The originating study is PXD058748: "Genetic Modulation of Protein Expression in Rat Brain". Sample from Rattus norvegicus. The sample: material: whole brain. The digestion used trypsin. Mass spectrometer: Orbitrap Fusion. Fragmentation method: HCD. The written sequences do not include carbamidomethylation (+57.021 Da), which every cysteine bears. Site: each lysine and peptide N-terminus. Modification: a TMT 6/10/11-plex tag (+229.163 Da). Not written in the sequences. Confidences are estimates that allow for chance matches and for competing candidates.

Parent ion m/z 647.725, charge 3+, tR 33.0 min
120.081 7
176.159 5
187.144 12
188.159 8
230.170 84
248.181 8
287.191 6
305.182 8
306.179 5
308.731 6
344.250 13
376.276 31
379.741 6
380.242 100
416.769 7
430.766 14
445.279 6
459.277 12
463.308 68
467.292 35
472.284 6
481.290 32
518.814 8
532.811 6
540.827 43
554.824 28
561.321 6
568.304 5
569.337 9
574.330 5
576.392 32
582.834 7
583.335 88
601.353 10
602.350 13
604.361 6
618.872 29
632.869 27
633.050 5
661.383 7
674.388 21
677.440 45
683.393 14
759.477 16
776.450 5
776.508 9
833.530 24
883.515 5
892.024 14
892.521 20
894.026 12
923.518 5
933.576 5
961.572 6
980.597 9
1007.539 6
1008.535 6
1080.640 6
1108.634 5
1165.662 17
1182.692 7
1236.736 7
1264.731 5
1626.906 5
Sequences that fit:
1. GKDTTFGVTLSK | 99%
Mods: only the fixed ones
Elemental formula: C79[13C]12H152N17[15N]3O25
Calculated mass: 1940.1551 Da
Share of listed intensity explained: 67%
Bonds covered: 10 of 11
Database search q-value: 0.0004
Assignments: 120.081 is F immonium; 230.170 is intact tag; 287.191 is b1; 376.276 is y1; 380.242 is b3²⁺; 430.766 is b4²⁺; 463.308 is y2; 472.284 is b5-H2O²⁺; 481.290 is b5²⁺; 532.811 is y8-NH3²⁺; 554.824 is b6²⁺; 574.330 is b7-H2O²⁺; 576.392 is y3; 583.335 is b7²⁺; 632.869 is b8²⁺; 674.388 is b9-H2O²⁺; 677.440 is y4; 683.393 is b9²⁺; 759.477 is b3; 776.508 is y5; 833.530 is y6; 933.576 is a5; 961.572 is b5; 980.597 is y7; 1080.640 is a6; 1108.634 is b6; 1165.662 is b7; 1182.692 is y9; 1236.736 is a8; 1264.731 is b8